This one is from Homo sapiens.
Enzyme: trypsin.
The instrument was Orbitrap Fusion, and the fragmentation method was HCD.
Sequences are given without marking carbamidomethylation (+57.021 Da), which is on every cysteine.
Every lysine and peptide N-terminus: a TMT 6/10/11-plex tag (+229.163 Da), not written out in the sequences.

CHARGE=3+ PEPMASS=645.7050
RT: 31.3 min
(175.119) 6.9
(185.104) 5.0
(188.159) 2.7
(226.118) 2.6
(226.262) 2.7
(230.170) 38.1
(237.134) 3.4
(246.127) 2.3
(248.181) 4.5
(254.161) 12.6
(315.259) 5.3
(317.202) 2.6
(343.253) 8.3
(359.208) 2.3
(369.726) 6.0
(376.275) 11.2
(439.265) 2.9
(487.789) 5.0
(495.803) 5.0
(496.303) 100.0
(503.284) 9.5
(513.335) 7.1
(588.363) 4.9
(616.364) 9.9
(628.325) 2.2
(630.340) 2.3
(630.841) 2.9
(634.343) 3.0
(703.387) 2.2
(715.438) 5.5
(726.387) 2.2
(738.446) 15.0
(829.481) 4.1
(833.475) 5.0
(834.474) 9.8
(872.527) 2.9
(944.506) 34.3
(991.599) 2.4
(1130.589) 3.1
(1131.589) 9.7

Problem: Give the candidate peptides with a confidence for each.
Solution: ICLVNDPRPQHK - 99%

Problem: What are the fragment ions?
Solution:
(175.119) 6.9 [none]
(185.104) 5.0 [none]
(188.159) 2.7 [none]
(226.118) 2.6 [PQ internal]
(226.262) 2.7 [none]
(230.170) 38.1 [cleaved tag]
(237.134) 3.4 [none]
(246.127) 2.3 [none]
(248.181) 4.5 [none]
(254.161) 12.6 [PR internal]
(315.259) 5.3 [a1]
(317.202) 2.6 [none]
(343.253) 8.3 [b1]
(359.208) 2.3 [none]
(369.726) 6.0 [y4++]
(376.275) 11.2 [y1]
(439.265) 2.9 [y5-NH3++]
(487.789) 5.0 [y6-NH3++]
(495.803) 5.0 [none]
(496.303) 100.0 [y6++]
(503.284) 9.5 [b2]
(513.335) 7.1 [y2]
(588.363) 4.9 [none]
(616.364) 9.9 [b3]
(628.325) 2.2 [none]
(630.340) 2.3 [none]
(630.841) 2.9 [none]
(634.343) 3.0 [none]
(703.387) 2.2 [none]
(715.438) 5.5 [b4]
(726.387) 2.2 [none]
(738.446) 15.0 [y4]
(829.481) 4.1 [b5]
(833.475) 5.0 [none]
(834.474) 9.8 [none]
(872.527) 2.9 [none]
(944.506) 34.3 [b6]
(991.599) 2.4 [y6]
(1130.589) 3.1 [none]
(1131.589) 9.7 [none]

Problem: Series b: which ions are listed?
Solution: b1, b2, b3, b4, b5 and b6.

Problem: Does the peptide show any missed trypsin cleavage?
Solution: None present.

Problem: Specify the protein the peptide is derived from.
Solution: Bleomycin hydrolase (BLMH, Q13867), residues 268 to 279.

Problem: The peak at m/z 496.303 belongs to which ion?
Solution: Ion y6++ is the peak at m/z 496.303: the last 6 residues (PRPQHK), charge 2+.